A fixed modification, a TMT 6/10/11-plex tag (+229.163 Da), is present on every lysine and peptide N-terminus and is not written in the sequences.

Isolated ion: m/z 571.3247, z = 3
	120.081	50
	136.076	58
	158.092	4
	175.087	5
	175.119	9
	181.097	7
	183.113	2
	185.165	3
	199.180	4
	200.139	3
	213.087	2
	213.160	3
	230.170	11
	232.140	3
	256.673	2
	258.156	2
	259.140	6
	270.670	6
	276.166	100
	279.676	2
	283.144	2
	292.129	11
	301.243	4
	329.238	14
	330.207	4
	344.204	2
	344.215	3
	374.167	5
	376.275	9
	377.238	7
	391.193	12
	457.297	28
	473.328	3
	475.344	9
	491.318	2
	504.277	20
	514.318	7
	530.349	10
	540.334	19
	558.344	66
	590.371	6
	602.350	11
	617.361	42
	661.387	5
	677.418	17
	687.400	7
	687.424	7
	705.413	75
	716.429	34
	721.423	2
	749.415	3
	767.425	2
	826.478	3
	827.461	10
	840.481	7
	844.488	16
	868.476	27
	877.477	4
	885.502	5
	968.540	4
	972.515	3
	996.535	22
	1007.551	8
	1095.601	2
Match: VQTFYQVLIDTR [99%]
Mods: only the fixed ones; Chemical formula: C76[13C]4H127N18[15N]O22; Precursor error: +0.9 ppm; Share of listed intensity explained: 84%; Backbone bonds with an ion: 11 of 11; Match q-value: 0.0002; From protein: Polymerase (DNA-directed), delta interacting protein 2, isoform B (POLDIP2, Q8IPQ6); Position in protein: 184-195; Organism: Drosophila melanogaster; Neutral mass: 1710.952 Da
Peak annotations: 276.166 y2+, 705.413 b4+, 558.344 b3+, 136.076 Imm-Y, 120.081 Imm-F, 617.361 y5+, 716.429 y6+, 457.297 b2+, 868.476 b5+, 996.535 b6+, 504.277 y4+, 540.334 b3-H2O+, 677.418 a4+, 844.488 y7+, 329.238 b1+, 391.193 y3+, 292.129 internal YQ, 230.170 tag ion, 827.461 y7-NH3+, 530.349 a3+, 175.119 y1+, 1007.551 y8+, 840.481 a5+, 687.400 b4-H2O+, 259.140 y2-NH3+, 374.167 y3-NH3+, 158.092 y1-NH3+, 968.540 a6+, 301.243 a1+, 185.165 internal VL-CO, 826.478 y7-H2O+, 213.160 internal VL, 1095.601 b7+, 258.156 y2-H2O+

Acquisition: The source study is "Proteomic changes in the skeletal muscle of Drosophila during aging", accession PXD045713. The sample derives from Drosophila melanogaster. Recorded for this sample: run type: fraction series; strain: w1118; material: thorax (skeletal muscle), male; mixed conditions: age 1 week and 8 weeks; fraction: 12. Proteins were cut into peptides with trypsin. Instrument used: Orbitrap Fusion. Fragmentation used: HCD.